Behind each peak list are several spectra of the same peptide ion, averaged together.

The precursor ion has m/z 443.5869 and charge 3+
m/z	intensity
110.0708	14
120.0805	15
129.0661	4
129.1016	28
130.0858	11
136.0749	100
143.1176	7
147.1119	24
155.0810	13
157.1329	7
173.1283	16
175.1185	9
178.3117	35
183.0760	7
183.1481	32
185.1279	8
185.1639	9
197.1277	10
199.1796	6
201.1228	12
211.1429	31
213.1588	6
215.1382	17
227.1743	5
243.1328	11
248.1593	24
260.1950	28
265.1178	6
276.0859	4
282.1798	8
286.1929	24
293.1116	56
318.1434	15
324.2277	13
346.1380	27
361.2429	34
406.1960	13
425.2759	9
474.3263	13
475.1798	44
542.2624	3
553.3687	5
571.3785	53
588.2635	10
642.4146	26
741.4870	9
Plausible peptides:
- E(pyro)AYELVAPILTK	0.99
Molecular formula: C63H101N13O18 | Cleavages seen: 10 of 11 | Protein match: 6-phosphogluconate dehydrogenase, decarboxylating (gnd, P00350) | Organism: Escherichia coli | Stretches of unproven order: E1-A2
Fragment assignments:
ion	m/z
y1	147.1119
y2	248.1593
y3	361.2429
y4	474.3263
y5	571.3785
y5++	286.1929
y6	642.4146
y7	741.4870
b2	183.0760
b3	346.1380
b4	475.1798
b5	588.2635
y1-H2O	129.1016
y1-NH3	130.0858
y5-H2O	553.3687
a2	155.0810
a3	318.1434
internal-PI-CO	183.1481
internal-LV-CO	185.1639
internal-LT-H2O	197.1277
internal-IL-CO	199.1796
internal-PI	211.1429
internal-LV	213.1588
internal-LT	215.1382
internal-IL	227.1743
internal-EL	243.1328
internal-YE-CO	265.1178
internal-API	282.1798
internal-YE	293.1116
internal-PIL	324.2277
internal-YEL	406.1960
internal-PILT	425.2759
immonium Y	136.0749

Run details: The sample is from Escherichia coli. Precursors were fragmented using HCD.